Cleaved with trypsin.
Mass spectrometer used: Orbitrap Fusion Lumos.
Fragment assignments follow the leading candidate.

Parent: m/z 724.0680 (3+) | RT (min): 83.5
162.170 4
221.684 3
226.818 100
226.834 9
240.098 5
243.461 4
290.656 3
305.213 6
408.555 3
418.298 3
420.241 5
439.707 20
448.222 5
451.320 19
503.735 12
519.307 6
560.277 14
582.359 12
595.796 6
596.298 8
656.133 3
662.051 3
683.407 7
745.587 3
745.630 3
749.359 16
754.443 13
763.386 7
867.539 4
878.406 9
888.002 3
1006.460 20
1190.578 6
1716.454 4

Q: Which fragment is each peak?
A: 1006.46 -> b_6 | 451.32 -> y_1 | 749.36 -> b_4 | 754.44 -> y_4 | 582.36 -> y_2 | 878.41 -> b_5 | 683.41 -> y_3 | 305.21 -> cleaved tag | 1190.58 -> b_8 | 519.31 -> b_2 | 420.24 -> b_1

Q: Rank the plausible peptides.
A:
- [+304.2071]-DVN[+0.9840]DEQLALIATMK[+304.2071] (0.95)

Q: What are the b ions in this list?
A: b1, b2, b4, b5, b6 and b8.